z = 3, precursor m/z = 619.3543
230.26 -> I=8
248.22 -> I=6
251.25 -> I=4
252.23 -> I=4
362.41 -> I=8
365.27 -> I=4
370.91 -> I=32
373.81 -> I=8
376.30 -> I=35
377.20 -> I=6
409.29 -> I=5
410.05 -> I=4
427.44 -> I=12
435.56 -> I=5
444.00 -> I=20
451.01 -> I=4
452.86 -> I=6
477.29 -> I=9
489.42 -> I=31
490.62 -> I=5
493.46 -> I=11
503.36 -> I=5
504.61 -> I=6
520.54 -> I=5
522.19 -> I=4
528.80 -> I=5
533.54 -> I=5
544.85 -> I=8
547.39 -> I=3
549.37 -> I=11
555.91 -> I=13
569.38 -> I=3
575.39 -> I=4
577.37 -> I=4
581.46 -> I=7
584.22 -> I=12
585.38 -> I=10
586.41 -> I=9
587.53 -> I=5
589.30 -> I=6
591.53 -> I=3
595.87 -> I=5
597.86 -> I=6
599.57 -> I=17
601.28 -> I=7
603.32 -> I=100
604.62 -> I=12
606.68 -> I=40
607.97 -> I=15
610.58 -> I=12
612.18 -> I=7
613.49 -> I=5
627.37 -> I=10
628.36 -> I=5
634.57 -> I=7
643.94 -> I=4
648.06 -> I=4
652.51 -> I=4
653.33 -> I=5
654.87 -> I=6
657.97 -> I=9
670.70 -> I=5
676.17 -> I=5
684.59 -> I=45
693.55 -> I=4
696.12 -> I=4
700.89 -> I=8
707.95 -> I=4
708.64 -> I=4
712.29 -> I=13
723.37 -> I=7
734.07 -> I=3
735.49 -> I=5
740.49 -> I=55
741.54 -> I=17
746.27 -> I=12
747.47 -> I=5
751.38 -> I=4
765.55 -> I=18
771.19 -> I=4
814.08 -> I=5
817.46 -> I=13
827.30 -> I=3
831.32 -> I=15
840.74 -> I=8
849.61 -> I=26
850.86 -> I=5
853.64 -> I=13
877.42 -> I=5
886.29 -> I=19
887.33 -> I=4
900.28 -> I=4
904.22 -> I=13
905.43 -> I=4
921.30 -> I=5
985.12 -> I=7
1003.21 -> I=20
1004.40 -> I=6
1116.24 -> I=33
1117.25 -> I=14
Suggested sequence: [TMT6plex]-C[Carbamidomethyl]LNEASVLHNLK[TMT6plex]
How sure: firm, 99%
Modified residues: a TMT 6/10/11-plex tag on the N-terminus, carbamidomethylation on C1 and a TMT 6/10/11-plex tag on K12 | Error: +1.0 ppm | Explained intensity: 42% | Termini: one end was not made by the enzyme
Fragment annotation:
603.32,y3
740.49,y4
684.59,b10 2+
376.30,y1
370.91,y4 2+ or y8 3+
489.42,y2
741.54,y4 M+1
904.22,b6
817.46,b5
853.64,y5
555.91,y8 2+
746.27,b4
427.44,y5 2+
493.46,b7-H2O 2+
627.37,b9 2+
477.29,y6 2+
373.81,b4 2+
377.20,y1 M+1
589.30,a3
490.62,y2 M+1
503.36,b2
734.07,y11 2+

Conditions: The material is from Homo sapiens. Recorded for this sample: run type: fraction series; material: hiPSC-derived pancreatic endocrine cells and adult pancreatic islets (mixed in TMT pool); extract: basic pH reversed-phase peptide fraction. Cleavage enzyme: trypsin. Acquisition: CID on Orbitrap Fusion. Fragment tolerance: 0.5 m/z.